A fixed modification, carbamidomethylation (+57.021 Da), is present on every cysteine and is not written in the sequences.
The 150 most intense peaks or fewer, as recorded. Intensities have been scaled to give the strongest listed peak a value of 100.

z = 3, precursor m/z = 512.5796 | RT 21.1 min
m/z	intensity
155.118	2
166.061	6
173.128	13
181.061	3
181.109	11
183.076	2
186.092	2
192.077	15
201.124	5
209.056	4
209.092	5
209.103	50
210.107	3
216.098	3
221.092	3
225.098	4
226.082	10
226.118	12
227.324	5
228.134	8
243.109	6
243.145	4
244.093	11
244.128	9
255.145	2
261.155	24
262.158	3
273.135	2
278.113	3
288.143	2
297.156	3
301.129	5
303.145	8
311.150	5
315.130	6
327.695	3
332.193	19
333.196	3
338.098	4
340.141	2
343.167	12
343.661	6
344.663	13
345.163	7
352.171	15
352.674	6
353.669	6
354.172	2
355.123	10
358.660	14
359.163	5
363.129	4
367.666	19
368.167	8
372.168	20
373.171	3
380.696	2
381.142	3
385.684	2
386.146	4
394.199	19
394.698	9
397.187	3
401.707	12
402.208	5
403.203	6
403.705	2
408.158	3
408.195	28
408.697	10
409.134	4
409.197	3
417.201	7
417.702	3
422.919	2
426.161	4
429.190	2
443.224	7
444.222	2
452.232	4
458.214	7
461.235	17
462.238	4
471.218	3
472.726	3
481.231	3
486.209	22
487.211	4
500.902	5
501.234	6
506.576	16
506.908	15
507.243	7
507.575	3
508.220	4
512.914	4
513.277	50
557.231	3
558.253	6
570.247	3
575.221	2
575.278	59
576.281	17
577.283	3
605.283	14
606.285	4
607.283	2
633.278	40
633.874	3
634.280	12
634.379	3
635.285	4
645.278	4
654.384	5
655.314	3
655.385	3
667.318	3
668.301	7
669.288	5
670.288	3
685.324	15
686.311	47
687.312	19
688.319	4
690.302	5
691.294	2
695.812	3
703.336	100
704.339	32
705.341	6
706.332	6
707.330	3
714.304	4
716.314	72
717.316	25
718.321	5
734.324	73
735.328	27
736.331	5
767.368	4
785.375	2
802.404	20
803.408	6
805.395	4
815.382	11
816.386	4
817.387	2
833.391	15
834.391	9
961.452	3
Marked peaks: 261.155 is y2, 332.193 is y3, 461.235 is y4, 575.278 is y5, 288.143 is y5++, 703.336 is y6, 352.171 is y6++, 802.404 is y7, 401.707 is y7++, 452.232 is y8++, 209.103 is b2, 372.168 is b3, 429.190 is b4, 486.209 is b5, 633.278 is b6, 734.324 is b7, 367.666 is b7++, 833.391 is b8, 417.201 is b8++, 961.452 is b9, 481.231 is b9++, 243.145 is y2-H2O, 244.128 is y2-NH3, 443.224 is y4-H2O, 558.253 is y5-NH3, 685.324 is y6-H2O, 686.311 is y6-NH3, 343.167 is y6-H2O++, 343.661 is y6-NH3++, 785.375 is y7-NH3, 655.314 is y12-H2O++, 716.314 is b7-H2O, 358.660 is b7-H2O++, 815.382 is b8-H2O, 408.195 is b8-H2O++, 181.109 is a2, 458.214 is a5, 605.283 is a6, 706.332 is a7, 805.395 is a8, 506.576 is parent-H2O+++, 173.128 is TV-CO internal, 201.124 is TV internal, 216.098 is NE-CO internal, 221.092 is YG internal, 226.082 is NE-H2O internal, 228.134 is VQ internal, 243.109 is QN internal, 244.093 is NE internal, 273.135 is HY-CO internal, 278.113 is YGG internal, 301.129 is HY internal, 315.130 is NEA internal, 471.218 is VQNE internal, 210.107 is b2 isotope, 262.158 is y2 isotope, 333.196 is y3 isotope, 352.674 is y6++ isotope, 359.163 is b7-H2O++ isotope, 368.167 is b7++ isotope, 373.171 is b3 isotope, 402.208 is y7++ isotope, 408.697 is b8-H2O++ isotope, 409.197 is b8-H2O++ 2nd isotope, 417.702 is b8++ isotope, 462.238 is y4 isotope, 487.211 is b5 isotope, 506.908 is parent-H2O+++ isotope, 507.243 is parent-H2O+++ 2nd isotope, 507.575 is parent-H2O+++ 3rd isotope, 576.281 is y5 isotope, 577.283 is y5 2nd isotope, 606.285 is a6 isotope, 607.283 is a6 2nd isotope, 634.280 is b6 isotope, 635.285 is b6 2nd isotope, 687.312 is y6-NH3 isotope, 688.319 is y6-NH3 2nd isotope, 704.339 is y6 isotope, 705.341 is y6 2nd isotope, 707.330 is a7 isotope, 717.316 is b7-H2O isotope, 718.321 is b7-H2O 2nd isotope, 735.328 is b7 isotope, 736.331 is b7 2nd isotope, 803.408 is y7 isotope, 816.386 is b8-H2O isotope, 817.387 is b8-H2O 2nd isotope, 834.391 is b8 isotope
Best candidate: AHYGGFTVQNEANK
Estimated probability: 99%
Lower-ranked matches: none found
Modifications: none
Molecular formula: C67H98N20O22
Intensity explained: 78%
Cleavages seen: 11 of 13
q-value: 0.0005
Measured neutral mass: 1534.717 Da
Order not shown by the fragments: A1-H2, N13-K14

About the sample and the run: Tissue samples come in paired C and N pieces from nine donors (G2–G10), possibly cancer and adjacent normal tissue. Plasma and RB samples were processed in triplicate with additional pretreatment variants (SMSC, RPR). The sample: material: plasma. The protease used was trypsin. The fragmentation method was HCD.